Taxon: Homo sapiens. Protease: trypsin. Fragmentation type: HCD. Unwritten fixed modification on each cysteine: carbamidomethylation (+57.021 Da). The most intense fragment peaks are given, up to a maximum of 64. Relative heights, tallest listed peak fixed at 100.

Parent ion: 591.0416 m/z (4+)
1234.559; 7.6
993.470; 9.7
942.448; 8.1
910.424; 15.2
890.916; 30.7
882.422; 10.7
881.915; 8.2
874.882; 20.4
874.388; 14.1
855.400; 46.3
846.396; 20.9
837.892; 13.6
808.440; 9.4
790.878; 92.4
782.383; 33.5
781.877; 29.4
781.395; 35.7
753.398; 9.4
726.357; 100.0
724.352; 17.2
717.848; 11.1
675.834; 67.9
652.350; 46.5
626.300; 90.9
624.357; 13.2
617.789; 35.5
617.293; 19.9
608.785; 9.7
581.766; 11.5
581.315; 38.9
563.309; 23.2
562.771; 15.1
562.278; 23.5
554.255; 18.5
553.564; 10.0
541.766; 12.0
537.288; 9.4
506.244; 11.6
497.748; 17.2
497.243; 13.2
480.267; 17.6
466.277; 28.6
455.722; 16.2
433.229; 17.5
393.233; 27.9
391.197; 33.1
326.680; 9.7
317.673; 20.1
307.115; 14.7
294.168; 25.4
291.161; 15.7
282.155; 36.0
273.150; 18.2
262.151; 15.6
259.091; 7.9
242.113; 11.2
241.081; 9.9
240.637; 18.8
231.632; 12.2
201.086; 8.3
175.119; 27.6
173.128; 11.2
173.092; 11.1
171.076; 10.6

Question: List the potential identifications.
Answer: {"RHVSTAEETVQEEEREIYR": "99%"}

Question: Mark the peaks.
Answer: 173.09 -> int TA | 175.12 -> y1+ | 201.09 -> int AE | 231.63 -> b4-H2O++ | 240.64 -> b4++ | 241.08 -> int EE-H2O | 259.09 -> int EE | 282.16 -> b5-H2O++ | 291.16 -> b5++ | 294.17 -> b2+ | 317.67 -> b6-H2O++ | 326.68 -> b6++ | 391.20 -> b7++ | 393.23 -> b3+ | 433.23 -> y6++ | 455.72 -> b8++ | 480.27 -> b4+ | 497.24 -> b9-H2O++ | 497.75 -> y7++ | 506.24 -> b9++ | 562.28 -> y8++ | 563.31 -> b5-H2O+ | 581.32 -> b5+ | 617.29 -> y9-H2O++ | 617.79 -> y9-NH3++ | 624.36 -> a6+ | 626.30 -> y9++ | 652.35 -> b6+ | 675.83 -> y10++ | 717.85 -> y11-NH3++ | 726.36 -> y11++ | 753.40 -> a7+ | 781.40 -> b7+ | 781.88 -> y12-H2O++ | 782.38 -> y12-H2O++ isotope | 790.88 -> y12++ | 846.40 -> y13-H2O++ | 855.40 -> y13++ | 881.92 -> y14-H2O++ | 882.42 -> b15-H2O++ | 890.92 -> y14++ | 993.47 -> b9-H2O+ | 1234.56 -> y9-NH3+

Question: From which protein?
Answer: Sentrin-specific protease 1 (SENP1, Q9P0U3), residues 177 to 195.